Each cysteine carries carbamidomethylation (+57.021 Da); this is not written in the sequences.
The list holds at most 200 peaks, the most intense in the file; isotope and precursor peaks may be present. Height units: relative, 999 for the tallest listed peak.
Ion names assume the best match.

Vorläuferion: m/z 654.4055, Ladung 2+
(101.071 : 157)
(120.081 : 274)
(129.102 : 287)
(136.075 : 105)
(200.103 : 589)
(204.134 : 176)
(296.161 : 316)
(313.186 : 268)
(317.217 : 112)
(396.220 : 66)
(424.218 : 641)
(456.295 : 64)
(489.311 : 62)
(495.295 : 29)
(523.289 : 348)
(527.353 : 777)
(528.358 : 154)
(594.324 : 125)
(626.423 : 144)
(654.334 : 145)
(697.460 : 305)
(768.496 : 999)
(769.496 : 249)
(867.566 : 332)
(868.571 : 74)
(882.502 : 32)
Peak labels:
* 101.071 = a1
* 129.102 = y1-H2O
* 200.103 = int. AQ
* 204.134 = y2
* 296.161 = b3-NH3
* 313.186 = b3
* 317.217 = y3
* 424.218 = b4-NH3
* 523.289 = b5-NH3
* 527.353 = y5
* 528.358 = y5 M+1
* 594.324 = b6-NH3
* 626.423 = y6
* 697.460 = y7
* 768.496 = y8
* 769.496 = y8 M+1
* 867.566 = y9
* 868.571 = y9 M+1
Putative peptide: QIAQVAAVPLLGK (prob. 0.98)
Modifications: none
Elemental formula: C60H106N16O16
Calculated mass: 1306.7973 Da
Precursor mass error: -0.6 ppm
Protein match: Adenylosuccinate lyase (purB, Q88FR7)
Position in protein: 194-206
Residues whose order the peaks leave open: Q1-A3, P9-L10, G12-K13

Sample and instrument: The biological source of the sample is Pseudomonas putida KT2440. Experimental condition: strain: PaW85 (KT2440 isogenic); material: whole cells; genotype: truA deletion; medium: M9 glucose + casamino acids; time: mid-log phase. Cleaved with trypsin. Which instrument? LTQ Orbitrap XL.